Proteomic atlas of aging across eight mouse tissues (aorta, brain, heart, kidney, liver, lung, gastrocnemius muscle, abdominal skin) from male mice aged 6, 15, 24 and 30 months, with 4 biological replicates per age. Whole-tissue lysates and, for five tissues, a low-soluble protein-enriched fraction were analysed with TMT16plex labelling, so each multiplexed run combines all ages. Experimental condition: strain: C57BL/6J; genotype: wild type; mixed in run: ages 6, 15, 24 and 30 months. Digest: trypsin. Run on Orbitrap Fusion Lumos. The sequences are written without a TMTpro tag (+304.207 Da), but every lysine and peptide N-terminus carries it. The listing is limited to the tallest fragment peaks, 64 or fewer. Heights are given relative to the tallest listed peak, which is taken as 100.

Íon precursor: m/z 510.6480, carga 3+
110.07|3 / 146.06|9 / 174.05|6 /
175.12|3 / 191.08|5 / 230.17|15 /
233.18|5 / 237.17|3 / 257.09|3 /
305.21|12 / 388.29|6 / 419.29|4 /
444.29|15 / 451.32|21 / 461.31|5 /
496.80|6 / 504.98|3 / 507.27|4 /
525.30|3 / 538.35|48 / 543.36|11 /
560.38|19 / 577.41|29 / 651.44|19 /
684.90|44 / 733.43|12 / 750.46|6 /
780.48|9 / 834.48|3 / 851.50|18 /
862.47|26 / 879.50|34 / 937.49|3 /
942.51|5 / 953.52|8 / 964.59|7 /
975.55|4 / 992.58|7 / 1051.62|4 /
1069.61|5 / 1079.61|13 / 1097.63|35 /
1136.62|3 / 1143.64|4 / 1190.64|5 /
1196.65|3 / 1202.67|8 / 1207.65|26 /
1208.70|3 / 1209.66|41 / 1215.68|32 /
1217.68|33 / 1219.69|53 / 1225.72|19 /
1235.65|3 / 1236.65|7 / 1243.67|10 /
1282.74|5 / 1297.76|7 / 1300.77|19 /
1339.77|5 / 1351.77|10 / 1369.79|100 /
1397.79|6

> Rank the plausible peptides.
RVW[Trp->Kynurenin]ELSK
How sure: 90%

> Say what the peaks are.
{"y2": 538.35, "b4": 879.50, "b4-17": 862.47, "y1": 451.32, "y3": 651.44, "b2": 560.38, "a4": 851.50, "b6": 1079.61, "intact tag": 305.21, "b3-17": 733.43, "b2-17": 543.36, "y4": 780.48, "y5-17": 953.52, "a5": 964.59, "b5": 992.58, "b5^2+": 496.80, "b3": 750.46, "b1": 461.31, "y6": 1069.61, "y6-18": 1051.62, "b5-17": 975.55, "parent-17^3+": 504.98}

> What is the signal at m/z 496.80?
The ion b5^2+ accounts for m/z 496.80: the first 5 residues (RVWEL), charge 2+.

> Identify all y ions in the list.
y1, y2, y3, y4 and y6.

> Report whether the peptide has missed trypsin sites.
1, after R1.